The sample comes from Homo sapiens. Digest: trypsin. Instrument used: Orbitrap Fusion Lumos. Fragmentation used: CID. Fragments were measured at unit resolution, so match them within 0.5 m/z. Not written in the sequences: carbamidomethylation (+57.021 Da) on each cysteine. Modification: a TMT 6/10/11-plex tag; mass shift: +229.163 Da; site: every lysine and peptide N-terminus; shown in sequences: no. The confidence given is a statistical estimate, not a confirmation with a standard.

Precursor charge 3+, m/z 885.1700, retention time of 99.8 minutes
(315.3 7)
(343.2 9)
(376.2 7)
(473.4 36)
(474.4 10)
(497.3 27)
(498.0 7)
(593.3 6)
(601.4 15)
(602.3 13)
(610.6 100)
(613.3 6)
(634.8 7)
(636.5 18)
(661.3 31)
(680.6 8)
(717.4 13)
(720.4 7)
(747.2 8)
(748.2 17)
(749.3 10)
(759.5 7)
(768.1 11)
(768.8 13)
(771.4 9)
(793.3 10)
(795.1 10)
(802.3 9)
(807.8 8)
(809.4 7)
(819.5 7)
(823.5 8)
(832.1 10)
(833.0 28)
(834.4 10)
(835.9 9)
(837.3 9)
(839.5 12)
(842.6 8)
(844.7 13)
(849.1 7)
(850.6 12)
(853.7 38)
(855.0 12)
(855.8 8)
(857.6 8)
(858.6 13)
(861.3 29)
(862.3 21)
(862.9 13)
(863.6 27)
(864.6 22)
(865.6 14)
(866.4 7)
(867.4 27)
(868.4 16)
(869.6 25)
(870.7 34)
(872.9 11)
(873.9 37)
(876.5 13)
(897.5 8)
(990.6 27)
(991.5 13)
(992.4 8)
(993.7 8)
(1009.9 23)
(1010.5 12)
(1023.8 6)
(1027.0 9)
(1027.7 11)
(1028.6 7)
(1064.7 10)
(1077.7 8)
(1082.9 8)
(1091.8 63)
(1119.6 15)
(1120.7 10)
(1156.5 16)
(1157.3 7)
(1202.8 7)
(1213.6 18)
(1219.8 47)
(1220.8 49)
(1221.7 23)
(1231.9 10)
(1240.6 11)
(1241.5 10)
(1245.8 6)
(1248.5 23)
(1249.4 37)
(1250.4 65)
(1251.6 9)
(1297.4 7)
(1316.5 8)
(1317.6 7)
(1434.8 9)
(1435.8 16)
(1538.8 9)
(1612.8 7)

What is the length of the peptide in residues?
The peptide is 16 residues long.

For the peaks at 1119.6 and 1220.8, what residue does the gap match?
The residue matching the gap of 101.2 is threonine (T), residue mass 101.0.

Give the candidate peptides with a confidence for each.
IEEFLEETLTPEKYPK
Reliability: 0.99
Alternatives: none

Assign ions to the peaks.
y1 +K (376.2), y2 +P (473.4), y3 +Y (636.5), y4 +K (993.7), y6 +PE (1219.8), y7 2+ +T (661.3), y8 2+ +L (717.4), y9 2+ +T (768.1), y14 2+ (1091.8), y15 2+ +E (1156.5), y15 3+ (771.4), b1 +I (343.2), b3 +EE (601.4), b6 +FLE (990.6), b7 +E (1119.6), b8 +T (1220.8), b10 +LT (1434.8), b13 2+ +PEK (1009.9), y10-H2O 2+ (823.5), a1 (315.3), y6 2+ or b8 2+ (610.6), y2 isotope (474.4), b6 isotope (991.5), b7 isotope (1120.7), b8 isotope (1221.7)